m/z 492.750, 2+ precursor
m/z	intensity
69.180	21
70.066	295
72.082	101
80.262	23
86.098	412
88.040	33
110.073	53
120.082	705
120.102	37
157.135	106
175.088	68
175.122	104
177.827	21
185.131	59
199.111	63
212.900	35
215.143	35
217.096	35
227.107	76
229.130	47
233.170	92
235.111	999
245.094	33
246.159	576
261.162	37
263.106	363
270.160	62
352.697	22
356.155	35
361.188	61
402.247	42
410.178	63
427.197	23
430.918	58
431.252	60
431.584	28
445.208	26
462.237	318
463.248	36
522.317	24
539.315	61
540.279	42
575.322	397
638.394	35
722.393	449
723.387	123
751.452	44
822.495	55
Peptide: DFFLTDAR, 99%
PTMs: none | Molecular formula: C45H65N11O14 | Calculated mass: 983.4712 Da | Cleavages seen: 6 of 7 | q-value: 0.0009 | Source protein: Ribosomal L1 domain-containing protein 1 (RSL1D1, O76021) | Protein positions: 153-160 | Protein's organism: Homo sapiens | Measured neutral mass: 983.485 Da | Order not fixed by the main ion series: D1-F2
Ions assigned:
mz,ion
86.098,L/I immonium
88.040,a1
120.082,F immonium
175.122,y1
215.143,internal LT
229.130,y2-NH3
233.170,internal FL-CO
235.111,a2
245.094,b2-H2O
246.159,y2
261.162,internal FL
263.106,b2
352.697,y6-H2O²⁺
361.188,y3
410.178,b3
445.208,y4-NH3
462.237,y4
575.322,y5
722.393,y6

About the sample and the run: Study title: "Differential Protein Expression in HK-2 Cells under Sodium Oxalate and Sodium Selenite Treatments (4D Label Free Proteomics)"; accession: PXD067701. The sample comes from Homo sapiens. Sample conditions: strain: HK-2; material: cells. Peptides were generated by digestion with trypsin. Instrument: Q Exactive (fragmentation by HCD).